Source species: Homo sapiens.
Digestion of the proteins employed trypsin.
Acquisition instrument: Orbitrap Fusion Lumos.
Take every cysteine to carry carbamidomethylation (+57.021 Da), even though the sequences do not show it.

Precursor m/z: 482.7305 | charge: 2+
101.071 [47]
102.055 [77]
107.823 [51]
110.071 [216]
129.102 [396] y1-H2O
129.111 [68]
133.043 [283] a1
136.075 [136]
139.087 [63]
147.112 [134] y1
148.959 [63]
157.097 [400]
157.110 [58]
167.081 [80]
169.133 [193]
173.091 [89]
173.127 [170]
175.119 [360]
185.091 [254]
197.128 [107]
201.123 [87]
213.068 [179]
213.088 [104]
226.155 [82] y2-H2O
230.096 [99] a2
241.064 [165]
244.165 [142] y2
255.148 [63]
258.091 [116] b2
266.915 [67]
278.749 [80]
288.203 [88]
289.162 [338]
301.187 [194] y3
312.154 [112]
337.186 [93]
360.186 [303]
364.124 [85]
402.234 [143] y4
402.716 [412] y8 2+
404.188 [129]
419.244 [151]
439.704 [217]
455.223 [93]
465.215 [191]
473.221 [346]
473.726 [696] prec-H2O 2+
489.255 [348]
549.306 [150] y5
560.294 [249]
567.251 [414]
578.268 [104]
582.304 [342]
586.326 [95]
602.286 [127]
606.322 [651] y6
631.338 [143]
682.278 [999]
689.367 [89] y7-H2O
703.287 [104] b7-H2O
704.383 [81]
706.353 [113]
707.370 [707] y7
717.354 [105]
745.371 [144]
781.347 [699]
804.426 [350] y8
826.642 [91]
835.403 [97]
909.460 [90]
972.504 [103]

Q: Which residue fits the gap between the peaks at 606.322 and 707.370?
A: Peak-to-peak difference 101.048; matches threonine (T), residue mass 101.048.

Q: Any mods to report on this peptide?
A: Modifications to report: none.

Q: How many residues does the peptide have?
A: Residues: 9.

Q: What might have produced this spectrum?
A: {"CPTGFTGPK": "confident"}

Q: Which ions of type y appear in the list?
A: y1, y2, y3, y4, y5, y6, y7 and y8.

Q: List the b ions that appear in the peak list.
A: b2.

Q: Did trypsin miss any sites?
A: There are none.

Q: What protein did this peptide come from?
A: Prolow-density lipoprotein receptor-related protein 1 (LRP1, Q07954), residues 4258 to 4266.